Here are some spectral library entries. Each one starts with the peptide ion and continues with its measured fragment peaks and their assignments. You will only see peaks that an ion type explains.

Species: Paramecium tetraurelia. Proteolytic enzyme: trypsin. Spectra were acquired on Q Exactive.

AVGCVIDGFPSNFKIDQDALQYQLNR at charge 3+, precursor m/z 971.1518
	120.082 8 = imm F
	143.118 32 = a2
	161.038 10 = internal-GC
	171.114 21 = b2
	175.120 5 = y1
	228.135 5 = b3
	260.107 19 = internal-VGC
	281.125 3 = internal-PSN-H2O
	289.163 4 = y2
	299.136 3 = internal-PSN
	320.122 3 = internal-DGF
	331.144 38 = b4
	430.214 11 = b5
	530.305 10 = y4
	693.364 13 = y5
	802.916 5 = y13^2+
	821.427 24 = y6
	934.505 15 = y7
	1005.535 30 = y8
	1016.998 9 = y17-NH3^2+
	1025.526 100 = y17^2+
	1099.050 9 = y18^2+
	1120.559 14 = y9
	1127.559 26 = y19^2+
	1185.077 37 = y20^2+
	1241.613 32 = y21^2+
	1248.614 15 = y10
	1363.648 31 = y11
	1371.151 4 = y24^2+
	1476.732 31 = y12
Match probability: 0.99

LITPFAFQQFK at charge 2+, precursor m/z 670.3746
	101.072 5 = imm Q
	120.082 31 = imm F
	129.103 16 = y1-H2O
	147.113 17 = y1
	227.172 82 = b2
	316.166 16 = internal-PFA
	346.178 11 = internal-TPF
	405.212 16 = y3-NH3
	417.213 5 = internal-TPFA
	506.766 60 = y8^2+
	533.275 13 = y4-NH3
	550.301 16 = y4
	557.290 14 = y9^2+
	591.293 10 = internal-PFAFQ
	697.364 39 = y5
	751.380 6 = y6-NH3
	768.404 81 = y6
	915.475 72 = y7
	1012.523 100 = y8
	1113.567 38 = y9
Match probability: 0.99

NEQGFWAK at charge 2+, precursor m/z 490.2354
	120.082 36 = imm F
	147.113 81 = y1
	201.123 14 = y2-NH3
	216.099 82 = a2
	218.151 77 = y2
	226.083 49 = b2-H2O
	391.177 25 = internal-GFW
	404.230 78 = y3
	462.214 11 = internal-GFWA
	551.298 23 = y4
	608.319 100 = y5
	719.353 74 = y6-NH3
	736.379 43 = y6
Match probability: 0.99

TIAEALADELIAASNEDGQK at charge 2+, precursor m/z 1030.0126
	187.145 15 = a2
	201.087 10 = internal-AE
	215.140 16 = b2
	268.166 8 = b3-H2O
	272.124 19 = internal-AEA
	286.177 10 = b3
	468.243 35 = b5-H2O
	581.330 20 = b6-H2O
	599.335 11 = b6
	690.303 14 = y6
	777.336 40 = y7
	848.368 58 = y8
	919.413 100 = y9
	1032.497 65 = y10
	1145.577 14 = y11
	1389.622 19 = y13
Match probability: 0.99

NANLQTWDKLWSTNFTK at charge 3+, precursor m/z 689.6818
	120.082 11 = imm F
	129.102 64 = y1-H2O
	147.114 21 = y1
	158.093 90 = a2
	159.092 63 = imm W
	169.062 8 = b2-NH3
	186.089 63 = b2
	200.141 22 = internal-NL-CO
	228.135 11 = internal-NL
	242.147 7 = internal-LQ
	244.130 7 = internal-DK
	248.161 30 = y2
	300.130 22 = b3
	395.228 7 = y3
	610.318 25 = y5
	697.350 74 = y6
	763.882 29 = y12^2+
	883.430 100 = y7
	932.962 8 = y15-NH3^2+
	941.479 36 = y15^2+
	996.506 17 = y8
Match probability: 0.99

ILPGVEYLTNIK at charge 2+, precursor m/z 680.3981
	127.088 6 = internal-PG-CO
	129.102 10 = y1-H2O
	130.084 5 = y1-NH3
	136.077 2 = imm Y
	147.114 10 = y1
	155.082 40 = internal-PG
	199.181 33 = a2
	216.100 4 = internal-TN
	227.175 13 = b2
	229.120 4 = internal-VE
	254.151 21 = internal-PGV
	260.197 5 = y2
	286.141 2 = internal-GVE
	329.183 3 = internal-LTN
	357.215 2 = y3-NH3
	374.240 7 = y3
	383.193 17 = internal-PGVE
	406.200 2 = internal-EYL
	475.289 19 = y4
	546.256 8 = internal-PGVEY
	558.308 4 = y10-H2O^2+
	567.314 100 = y10^2+
	588.369 16 = y5
	659.339 7 = internal-PGVEYL
	751.435 31 = y6
	862.464 6 = y7-H2O
	880.477 37 = y7
	979.546 17 = y8
	1036.568 47 = y9
	1133.621 41 = y10
Match probability: 0.99